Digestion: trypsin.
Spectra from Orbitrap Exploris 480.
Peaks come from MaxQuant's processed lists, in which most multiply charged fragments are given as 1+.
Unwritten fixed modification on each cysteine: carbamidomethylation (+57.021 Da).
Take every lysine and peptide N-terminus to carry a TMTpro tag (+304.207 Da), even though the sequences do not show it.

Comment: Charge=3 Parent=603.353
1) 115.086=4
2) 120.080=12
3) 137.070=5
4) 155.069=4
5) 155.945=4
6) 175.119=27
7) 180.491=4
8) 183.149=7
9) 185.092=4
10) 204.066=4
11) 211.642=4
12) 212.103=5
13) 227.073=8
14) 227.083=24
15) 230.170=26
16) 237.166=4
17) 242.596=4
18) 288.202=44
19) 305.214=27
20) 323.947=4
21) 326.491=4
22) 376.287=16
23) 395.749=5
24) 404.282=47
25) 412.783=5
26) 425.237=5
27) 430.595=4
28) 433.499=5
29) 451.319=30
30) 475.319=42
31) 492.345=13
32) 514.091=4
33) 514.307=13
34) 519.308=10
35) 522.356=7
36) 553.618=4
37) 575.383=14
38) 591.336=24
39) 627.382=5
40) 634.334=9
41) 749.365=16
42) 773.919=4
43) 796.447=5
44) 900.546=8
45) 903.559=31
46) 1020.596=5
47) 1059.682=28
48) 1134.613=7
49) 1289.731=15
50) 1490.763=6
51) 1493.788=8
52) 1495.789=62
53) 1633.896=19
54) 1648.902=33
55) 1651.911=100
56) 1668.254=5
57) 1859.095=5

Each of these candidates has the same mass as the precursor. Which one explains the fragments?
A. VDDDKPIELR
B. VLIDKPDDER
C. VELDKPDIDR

The peptide is VDDDKPIELR (A).

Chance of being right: 99%
Ions assigned:
y1 175.119
y2 288.202
cleaved tag 305.214
a1 376.287
b1 404.282
b2 519.308
b5++ 591.336
y5 627.382
b3 634.334
b4 749.365
y6 1059.682
y8 1289.731